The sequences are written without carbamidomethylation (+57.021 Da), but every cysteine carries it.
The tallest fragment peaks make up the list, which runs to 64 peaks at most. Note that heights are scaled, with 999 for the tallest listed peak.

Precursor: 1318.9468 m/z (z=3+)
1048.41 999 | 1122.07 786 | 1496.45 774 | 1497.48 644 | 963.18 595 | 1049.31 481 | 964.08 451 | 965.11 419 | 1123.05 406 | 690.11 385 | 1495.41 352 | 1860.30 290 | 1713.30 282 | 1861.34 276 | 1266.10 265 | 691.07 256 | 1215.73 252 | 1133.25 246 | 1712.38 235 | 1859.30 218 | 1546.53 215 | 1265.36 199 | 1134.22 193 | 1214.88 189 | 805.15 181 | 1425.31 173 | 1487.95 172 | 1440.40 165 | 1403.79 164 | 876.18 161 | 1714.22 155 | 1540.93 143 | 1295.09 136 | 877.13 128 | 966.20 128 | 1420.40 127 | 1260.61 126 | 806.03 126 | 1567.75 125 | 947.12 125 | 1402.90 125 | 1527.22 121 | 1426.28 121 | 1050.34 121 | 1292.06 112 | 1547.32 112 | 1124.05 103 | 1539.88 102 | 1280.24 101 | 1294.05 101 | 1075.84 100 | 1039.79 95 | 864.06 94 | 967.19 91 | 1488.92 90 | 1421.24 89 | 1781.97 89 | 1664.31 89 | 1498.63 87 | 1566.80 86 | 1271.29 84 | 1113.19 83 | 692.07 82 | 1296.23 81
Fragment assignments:
690.11	y6
805.15	y7
876.18	y8
963.18	y9
1133.25	y11
1420.40	y14
1048.41	y20(2+)
1122.07	y21(2+)
1214.88	y23(2+)
1265.36	y24(2+)
1403.79	y26(2+)
1495.41	y28(2+)
1546.53	y29(2+)
864.06	b8
1425.31	b13
1712.38	b16
1440.40	b27(2+)
1496.45	b28(2+)
1539.88	b29(2+)
1781.97	b34(2+)
964.08	y9 13C
1134.22	y11 13C
1421.24	y14 13C
1426.28	b13 13C
1713.30	b16 13C
Candidate: YLGPFSAQTPSYLTGEFPGDYGWDTAGLSADPEAFAR
Confidence: 0.90
Precursor error: +3.2 ppm

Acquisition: The protease used was trypsin. The data were collected using CID fragmentation. Fragment m/z values are accurate only to about 0.5.